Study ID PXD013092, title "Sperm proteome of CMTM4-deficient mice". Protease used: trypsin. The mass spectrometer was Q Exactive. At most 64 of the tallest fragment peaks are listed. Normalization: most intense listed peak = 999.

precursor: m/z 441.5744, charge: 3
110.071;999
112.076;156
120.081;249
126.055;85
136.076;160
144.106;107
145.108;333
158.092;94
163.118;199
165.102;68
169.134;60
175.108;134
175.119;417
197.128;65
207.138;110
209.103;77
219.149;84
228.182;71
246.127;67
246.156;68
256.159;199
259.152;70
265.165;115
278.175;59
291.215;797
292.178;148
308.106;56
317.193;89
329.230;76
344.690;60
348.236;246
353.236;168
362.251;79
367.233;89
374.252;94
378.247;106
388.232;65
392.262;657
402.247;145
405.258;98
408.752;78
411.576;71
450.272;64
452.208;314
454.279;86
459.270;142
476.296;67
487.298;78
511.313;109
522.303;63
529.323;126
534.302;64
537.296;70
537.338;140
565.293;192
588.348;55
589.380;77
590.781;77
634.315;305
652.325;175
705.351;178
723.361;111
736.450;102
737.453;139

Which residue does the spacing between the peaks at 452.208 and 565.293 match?
The step is 113.085; leucine or isoleucine (L/I) has residue mass 113.084 and matches it.

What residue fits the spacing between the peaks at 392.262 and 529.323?
Measured gap 137.061 versus residue mass 137.059: a match to histidine (H).

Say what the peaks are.
  291.22 y1
  392.26 y2
  529.32 y3
  265.17 y3^2
  292.18 b1
  452.21 b2
  565.29 b3
  652.33 b4
  723.36 b5
  374.25 y2-H2O
  511.31 y3-H2O
  256.16 y3-H2O^2
  634.32 b4-H2O
  705.35 b5-H2O
  537.30 a3
  209.10 AH internal
  110.07 immonium H
  120.08 immonium F
  145.11 tag ion

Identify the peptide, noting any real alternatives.
1) [iTRAQ4plex]-FC[Carbamidomethyl]LSAAHTK[iTRAQ4plex] | 99%

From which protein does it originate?
Serine palmitoyltransferase 2 (Sptlc2, P97363), residues 508 to 516; the same sequence is also encoded elsewhere (other genes: 1).